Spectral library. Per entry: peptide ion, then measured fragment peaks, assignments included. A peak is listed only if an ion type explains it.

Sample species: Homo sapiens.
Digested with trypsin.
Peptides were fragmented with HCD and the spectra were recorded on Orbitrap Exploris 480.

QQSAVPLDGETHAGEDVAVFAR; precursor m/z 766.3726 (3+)
110.071 26 imm. H
120.080 7 imm. F
129.065 8 AG internal
159.076 5 SA internal
175.118 13 y1
183.148 9 PL-CO internal
209.101 2 HA internal
211.144 5 PL internal
229.128 3 a2
239.113 16 b2-H2O
240.096 19 b2-NH3
246.155 3 y2
257.124 9 b2
258.143 3 SAV internal
326.168 8 PLD internal
327.129 25 b3-NH3
344.154 3 b3
376.196 3 y3-NH3
383.193 4 PLDG internal
393.223 8 y3
397.181 12 b4-H2O
398.166 29 b4-NH3
415.192 4 b4
492.292 6 y4
496.251 19 b5-H2O
512.232 8 PLDGE internal
563.331 7 y5
586.294 13 y11++
613.279 6 PLDGET internal
623.298 4 b12-H2O++
636.817 7 y12++
637.324 7 y12++ iso1
662.396 17 y6
729.849 17 y14++
760.374 16 precursor-H2O+++
777.423 10 y7
787.364 16 y15++
809.356 3 b16-H2O++
843.911 8 y16++
883.427 13 y17-H2O++
892.432 100 y17++
906.471 5 y8
941.961 7 y18++
963.487 48 y9
977.485 4 y19++
1021.003 6 y20++
1034.523 46 y10
1108.528 5 b11-H2O
1171.581 20 y11
1272.632 15 y12
1458.694 7 y14
1783.855 4 y17
Conf.: 0.99

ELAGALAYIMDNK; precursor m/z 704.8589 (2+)
129.065 10 AG internal
129.102 20 y1-H2O
130.086 5 y1-NH3
136.075 9 imm. Y
147.112 10 y1
157.133 15 LA-CO internal
185.128 15 LA internal
200.102 11 AGA internal
207.112 3 AY-CO internal
215.138 100 a2
225.122 12 b2-H2O
235.107 8 AY internal
242.149 20 LAG internal
243.132 34 b2
244.130 8 y2-NH3
249.160 7 YI-CO internal
261.155 34 y2
277.155 6 YI internal
296.159 24 b3-H2O
313.187 14 LAGA internal
314.169 5 b3
348.193 18 LAY internal
353.181 40 b4-H2O
359.155 4 y3-NH3
360.156 4 IMD internal
371.192 5 b4
376.182 21 y3
414.233 7 a5
419.228 3 ALAY internal
424.218 25 b5-H2O
442.228 7 b5
490.192 5 y4-NH3
507.221 41 y4
523.223 4 YIMD internal
537.303 8 b6-H2O
608.339 4 b7-H2O
620.306 26 y5
783.368 32 y6
854.404 41 y7
967.490 24 y8
1095.546 18 y10
1166.583 23 y11
Conf.: 0.99

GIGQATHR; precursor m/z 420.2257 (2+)
110.071 13 imm. H
112.086 4 imm. R-NH3
143.117 100 a2
158.091 3 y1-NH3
171.112 23 b2
173.091 1 AT internal
175.118 28 y1
186.086 9 GQ internal
200.138 9 a3
228.132 4 b3
295.149 3 y2-NH3
297.658 5 y5-H2O++
298.149 8 y5-NH3++
306.663 1 y5++
312.177 6 y2
326.661 4 y6-NH3++
335.173 9 y6++
391.716 3 y7++
396.199 2 y3-NH3
413.223 14 y3
466.254 1 y4-H2O
484.260 35 y4
594.302 2 y5-H2O
595.291 3 y5-NH3
612.316 12 y5
651.328 3 y6-H2O
652.312 15 y6-NH3
669.339 89 y6
Conf.: 0.99

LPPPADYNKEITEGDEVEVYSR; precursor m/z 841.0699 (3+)
136.075 3 imm. Y
167.117 4 PP-CO internal
169.096 2 PA internal
175.118 7 y1
183.148 47 a2
195.112 7 PP internal
197.128 2 IT-H2O internal
203.102 2 TE-CO internal
211.143 34 b2
215.138 3 IT internal
231.097 3 TE internal
262.150 4 y2
266.147 2 PPA internal
284.122 4 PAD internal
308.195 3 b3
363.203 2 PPPA internal
381.175 13 PPAD internal
425.213 7 y3
447.186 3 PADY internal
478.228 3 PPPAD internal
524.278 12 y4
544.238 4 PPADY internal
561.231 2 PADYN internal
563.276 3 b10++
653.322 14 y5
658.284 5 PPADYN internal
689.321 4 PADYNK internal
738.669 2 y19+++
752.390 12 y6
771.026 12 y20+++
803.381 7 y21+++
803.708 12 y21+++ iso1
827.399 2 y14++
863.419 2 y7-H2O
868.409 2 b8
881.432 14 y7
885.410 2 b16++
965.948 2 y16++
996.461 9 y8
1023.466 2 y17++
1053.479 29 y9
1058.984 3 y18++
1098.511 3 y19-H2O++
1098.992 4 y19-NH3++
1107.515 18 y19++
1125.552 3 b10
1147.034 6 y20-H2O++
1147.526 11 y20-NH3++
1156.034 65 y20++
1156.537 100 y20++ iso1
1164.511 2 y10-H2O
1165.521 3 b21-NH3++
1182.523 17 y10
1204.564 2 y21++
1283.566 28 y11
1396.655 14 y12
1525.689 11 y13
1653.803 2 y14
1767.829 3 y15
1930.888 2 y16
Conf.: 0.99

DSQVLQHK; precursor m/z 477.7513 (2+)
110.071 75 imm. H
129.101 100 y1-H2O
130.086 28 y1-NH3
147.112 49 y1
175.070 85 a2
185.055 30 b2-H2O
198.085 10 SQ-H2O internal
200.138 13 QV-CO internal
203.065 29 b2
216.097 24 SQ internal
228.133 8 QV internal
263.158 6 y4++
266.122 15 QH internal
266.159 43 y2-H2O
284.170 97 y2
313.113 49 b3-H2O
331.123 33 b3
341.217 6 QVL internal
368.211 39 y6-NH3++
394.218 38 y3-H2O
395.203 30 y3-NH3
412.232 25 y3
420.236 12 y7++
430.189 15 b4
469.235 7 precursor-NH3++
507.301 8 y4-H2O
508.285 8 y4-NH3
525.313 88 y4
624.379 80 y5
735.411 39 y6-NH3
752.432 15 y6
Conf.: 0.99